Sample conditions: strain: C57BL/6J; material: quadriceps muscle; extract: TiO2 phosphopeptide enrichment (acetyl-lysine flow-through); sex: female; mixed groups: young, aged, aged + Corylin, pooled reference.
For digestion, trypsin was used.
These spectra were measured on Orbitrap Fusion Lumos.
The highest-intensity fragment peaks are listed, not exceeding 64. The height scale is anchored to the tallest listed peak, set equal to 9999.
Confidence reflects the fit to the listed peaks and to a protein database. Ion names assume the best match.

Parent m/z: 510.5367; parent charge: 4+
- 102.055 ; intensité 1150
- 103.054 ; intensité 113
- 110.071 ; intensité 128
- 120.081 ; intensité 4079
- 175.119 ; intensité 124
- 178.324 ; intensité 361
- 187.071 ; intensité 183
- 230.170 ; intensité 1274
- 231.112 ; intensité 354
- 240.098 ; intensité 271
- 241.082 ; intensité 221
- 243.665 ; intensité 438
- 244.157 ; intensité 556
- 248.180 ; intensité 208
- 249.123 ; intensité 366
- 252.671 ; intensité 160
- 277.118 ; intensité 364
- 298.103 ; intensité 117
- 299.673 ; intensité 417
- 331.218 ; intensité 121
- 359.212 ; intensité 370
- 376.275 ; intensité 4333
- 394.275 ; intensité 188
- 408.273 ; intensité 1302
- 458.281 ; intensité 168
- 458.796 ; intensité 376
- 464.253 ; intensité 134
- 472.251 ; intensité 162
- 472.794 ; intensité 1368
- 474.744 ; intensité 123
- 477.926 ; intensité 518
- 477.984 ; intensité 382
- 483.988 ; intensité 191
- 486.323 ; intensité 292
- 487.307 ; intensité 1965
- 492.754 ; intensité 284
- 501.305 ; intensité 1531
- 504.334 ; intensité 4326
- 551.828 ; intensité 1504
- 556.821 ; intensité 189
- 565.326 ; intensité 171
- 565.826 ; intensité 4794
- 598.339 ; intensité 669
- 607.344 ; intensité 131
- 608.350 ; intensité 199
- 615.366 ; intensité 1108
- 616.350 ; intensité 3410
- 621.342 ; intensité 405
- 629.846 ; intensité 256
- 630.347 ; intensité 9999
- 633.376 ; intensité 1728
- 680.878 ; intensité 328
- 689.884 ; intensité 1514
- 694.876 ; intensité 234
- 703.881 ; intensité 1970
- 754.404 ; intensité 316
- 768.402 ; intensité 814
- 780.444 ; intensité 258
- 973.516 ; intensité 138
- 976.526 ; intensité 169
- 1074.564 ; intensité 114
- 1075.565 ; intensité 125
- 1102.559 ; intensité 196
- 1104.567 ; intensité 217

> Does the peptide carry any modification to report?
Yes. Present: a TMT 6/10/11-plex tag on the N-terminus, a TMT 6/10/11-plex tag on K3, deamidation on Q4 and a TMT 6/10/11-plex tag on K11.

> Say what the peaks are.
imm E = 102.06 | imm F = 120.08 | internal-Q[+0.9840]G = 187.07 | whole tag = 230.17 | y2-NH3 2+ = 244.16 | internal-EF-CO = 249.12 | y2 2+ = 252.67 | internal-EF = 277.12 | a1 = 331.22 | b1 = 359.21 | y1 = 376.28 | b3 2+ = 408.27 | b2 = 458.28 | b4 2+ = 472.79 | y2-H2O = 486.32 | y2-NH3 = 487.31 | b5 2+ = 501.31 | y2 = 504.33 | b6-H2O 2+ = 556.82 | b6 2+ = 565.83 | y3-H2O = 615.37 | y3-NH3 = 616.35 | b7-H2O 2+ = 621.34 | b7 2+ = 630.35 | y3 = 633.38 | b8-H2O 2+ = 694.88 | b8 2+ = 703.88 | b9 2+ = 768.40 | y4 = 780.44

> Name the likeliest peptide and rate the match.
1) [+229.1629]-EVK[+229.1629]Q[+0.9840]GEEFEQK[+229.1629]	0.99

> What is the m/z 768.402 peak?
The annotation at m/z 768.402 is b9 2+, which stands for the first 9 residues (EVKQGEEFE), charge 2+.

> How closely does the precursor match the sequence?
A theoretical m/z of 510.5371 puts the error at -0.7 ppm.